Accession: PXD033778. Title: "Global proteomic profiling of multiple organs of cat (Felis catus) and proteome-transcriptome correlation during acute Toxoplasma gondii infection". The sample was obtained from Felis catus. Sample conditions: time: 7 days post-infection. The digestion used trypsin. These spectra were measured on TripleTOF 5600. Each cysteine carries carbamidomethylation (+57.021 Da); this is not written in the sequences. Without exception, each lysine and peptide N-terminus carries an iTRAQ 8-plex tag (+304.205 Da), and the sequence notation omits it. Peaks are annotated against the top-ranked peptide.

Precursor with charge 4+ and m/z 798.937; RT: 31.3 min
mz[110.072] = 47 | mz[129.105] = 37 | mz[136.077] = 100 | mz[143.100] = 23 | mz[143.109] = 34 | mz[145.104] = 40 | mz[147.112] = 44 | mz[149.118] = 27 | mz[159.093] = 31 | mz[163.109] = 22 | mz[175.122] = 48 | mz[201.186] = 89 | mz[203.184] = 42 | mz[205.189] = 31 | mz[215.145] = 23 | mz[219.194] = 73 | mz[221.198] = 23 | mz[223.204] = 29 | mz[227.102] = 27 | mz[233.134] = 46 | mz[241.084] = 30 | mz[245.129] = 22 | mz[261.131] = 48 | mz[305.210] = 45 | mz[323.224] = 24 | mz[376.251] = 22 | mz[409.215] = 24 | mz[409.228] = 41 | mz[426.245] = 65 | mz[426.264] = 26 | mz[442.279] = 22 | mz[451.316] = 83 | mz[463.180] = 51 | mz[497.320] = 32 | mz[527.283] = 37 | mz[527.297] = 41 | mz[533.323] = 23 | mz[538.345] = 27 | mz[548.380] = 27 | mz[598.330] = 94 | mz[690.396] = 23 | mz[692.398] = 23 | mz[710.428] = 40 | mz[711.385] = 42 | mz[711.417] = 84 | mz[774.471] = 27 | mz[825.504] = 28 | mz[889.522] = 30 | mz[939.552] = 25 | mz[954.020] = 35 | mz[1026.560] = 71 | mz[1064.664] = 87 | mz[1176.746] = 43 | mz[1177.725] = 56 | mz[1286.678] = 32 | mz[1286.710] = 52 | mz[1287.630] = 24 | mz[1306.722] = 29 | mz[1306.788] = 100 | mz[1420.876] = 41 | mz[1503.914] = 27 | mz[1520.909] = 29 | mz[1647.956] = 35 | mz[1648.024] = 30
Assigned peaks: {"136.08": "imm(Y)", "175.12": "y1", "409.22": "y4-NH3", "426.25": "y4", "463.18": "internal-PYSD", "497.32": "b3²⁺", "527.30": "y5", "598.33": "y6", "710.43": "b7²⁺", "711.42": "y7", "889.52": "b10²⁺", "954.02": "b11²⁺", "1026.56": "y10", "1064.66": "b4", "1286.68": "y12", "1306.79": "b6", "1503.91": "b8-NH3", "1520.91": "b8"}
Rank 1: KQQAIELTQEEPYSDIIATPGPR (99%)
Calculated monoisotopic mass: 3191.7288 Da
Cleavages seen: 13 of 22
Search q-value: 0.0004
Source protein: RAD21 cohesin complex component (RAD21, A0ABI7XR14)
Organism: Felis catus